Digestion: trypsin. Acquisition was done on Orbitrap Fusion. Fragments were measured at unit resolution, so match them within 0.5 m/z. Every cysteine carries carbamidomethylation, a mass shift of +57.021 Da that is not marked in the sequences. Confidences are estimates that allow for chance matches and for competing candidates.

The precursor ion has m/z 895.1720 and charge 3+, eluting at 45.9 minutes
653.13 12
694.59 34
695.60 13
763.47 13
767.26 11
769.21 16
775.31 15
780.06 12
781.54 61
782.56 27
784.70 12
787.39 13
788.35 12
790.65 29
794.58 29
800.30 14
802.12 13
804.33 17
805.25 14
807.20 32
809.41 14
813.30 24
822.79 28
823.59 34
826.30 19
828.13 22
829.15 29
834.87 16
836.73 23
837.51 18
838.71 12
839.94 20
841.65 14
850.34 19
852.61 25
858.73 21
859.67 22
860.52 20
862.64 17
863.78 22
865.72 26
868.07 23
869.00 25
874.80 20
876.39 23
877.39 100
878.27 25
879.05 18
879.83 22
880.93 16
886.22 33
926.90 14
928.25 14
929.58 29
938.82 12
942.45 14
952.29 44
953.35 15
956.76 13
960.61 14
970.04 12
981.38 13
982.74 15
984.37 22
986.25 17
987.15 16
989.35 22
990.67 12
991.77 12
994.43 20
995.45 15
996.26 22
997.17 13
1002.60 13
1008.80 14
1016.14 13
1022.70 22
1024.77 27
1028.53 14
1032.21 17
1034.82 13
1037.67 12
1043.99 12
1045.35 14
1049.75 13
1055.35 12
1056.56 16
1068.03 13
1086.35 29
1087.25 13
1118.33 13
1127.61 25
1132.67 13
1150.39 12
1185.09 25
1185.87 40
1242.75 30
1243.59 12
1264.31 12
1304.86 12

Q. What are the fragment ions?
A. 694.59 = y6 | 781.54 = y7 | 1304.86 = y12 | 802.12 = y15++ | 994.43 = y19++ | 1037.67 = y20++ | 1086.35 = y21++ | 952.29 = b19++ | 695.60 = y6 13C | 782.56 = y7 13C

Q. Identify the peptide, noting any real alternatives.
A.
  AQDPTPSETPGGKLPLSILSPVPLLR [0.99]